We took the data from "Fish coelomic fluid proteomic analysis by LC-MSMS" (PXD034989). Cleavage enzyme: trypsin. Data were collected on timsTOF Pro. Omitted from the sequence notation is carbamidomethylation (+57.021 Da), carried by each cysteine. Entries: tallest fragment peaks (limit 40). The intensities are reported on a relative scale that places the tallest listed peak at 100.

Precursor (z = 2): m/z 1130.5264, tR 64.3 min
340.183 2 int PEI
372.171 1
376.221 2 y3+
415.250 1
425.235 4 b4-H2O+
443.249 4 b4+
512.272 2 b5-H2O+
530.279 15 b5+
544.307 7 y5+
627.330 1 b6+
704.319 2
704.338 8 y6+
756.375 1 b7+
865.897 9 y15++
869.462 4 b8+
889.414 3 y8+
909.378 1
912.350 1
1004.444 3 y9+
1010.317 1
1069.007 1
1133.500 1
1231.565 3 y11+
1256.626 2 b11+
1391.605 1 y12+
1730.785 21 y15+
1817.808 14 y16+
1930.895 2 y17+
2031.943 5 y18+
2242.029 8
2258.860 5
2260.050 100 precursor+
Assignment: DITLSPEICVQDGQCPATQK
Probability: 0.99
Modifications: only the fixed ones | Elemental formula: C93H154N26O35S2 | Calculated mass: 2259.0511 Da | Mass error: -5.7 ppm | Backbone bonds with an ion: 13 of 19 | Source protein: Fibroin heavy chain-like isoform X1 (LOC113052619, A0A6P6KKF6) | Precursor neutral mass: 2259.038 Da